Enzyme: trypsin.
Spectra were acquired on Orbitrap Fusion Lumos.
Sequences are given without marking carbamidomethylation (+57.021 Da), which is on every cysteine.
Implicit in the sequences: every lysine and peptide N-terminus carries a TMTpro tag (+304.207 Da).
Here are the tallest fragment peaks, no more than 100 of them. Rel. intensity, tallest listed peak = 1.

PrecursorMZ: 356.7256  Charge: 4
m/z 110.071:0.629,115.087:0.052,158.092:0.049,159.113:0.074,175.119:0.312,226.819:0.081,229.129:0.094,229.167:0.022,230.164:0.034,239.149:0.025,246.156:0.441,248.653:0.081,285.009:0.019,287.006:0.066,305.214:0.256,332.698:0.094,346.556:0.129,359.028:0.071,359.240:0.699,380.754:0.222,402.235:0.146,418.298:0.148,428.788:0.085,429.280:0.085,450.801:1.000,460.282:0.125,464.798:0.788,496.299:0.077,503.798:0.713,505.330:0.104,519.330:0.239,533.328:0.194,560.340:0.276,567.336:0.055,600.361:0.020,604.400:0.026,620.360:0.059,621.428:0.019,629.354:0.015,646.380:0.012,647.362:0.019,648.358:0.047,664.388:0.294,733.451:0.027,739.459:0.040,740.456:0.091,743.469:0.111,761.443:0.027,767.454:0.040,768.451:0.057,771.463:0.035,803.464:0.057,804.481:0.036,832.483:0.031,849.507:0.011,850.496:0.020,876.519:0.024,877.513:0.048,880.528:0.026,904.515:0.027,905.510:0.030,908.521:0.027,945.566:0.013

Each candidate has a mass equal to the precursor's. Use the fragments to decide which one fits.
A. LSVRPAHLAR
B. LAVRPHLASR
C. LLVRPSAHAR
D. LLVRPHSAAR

(A)
b and y ion matches: 17 for A, 3 for B, 4 for C and 4 for D.

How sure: 99%
Fragment ions: 175.12 y1 +R, 246.16 y2 +A, 359.24 y3 +L, 496.30 y4 +H, 248.65 y4++, 567.34 y5 +A, 664.39 y6 +P, 332.70 y6++, 460.28 y8++ +VR, 503.80 y9++ +S, 418.30 b1 +L, 505.33 b2 +S, 604.40 b3 +V, 380.75 b4++ +R, 429.28 b5++ +P, 464.80 b6++ +A, 533.33 b7++ +H, 158.09 y1-NH3, 229.13 y2-NH3, 647.36 y6-NH3, 803.46 y7-NH3, 402.24 y7-NH3++, 743.47 b4-NH3, 110.07 imm H, 305.21 tag ion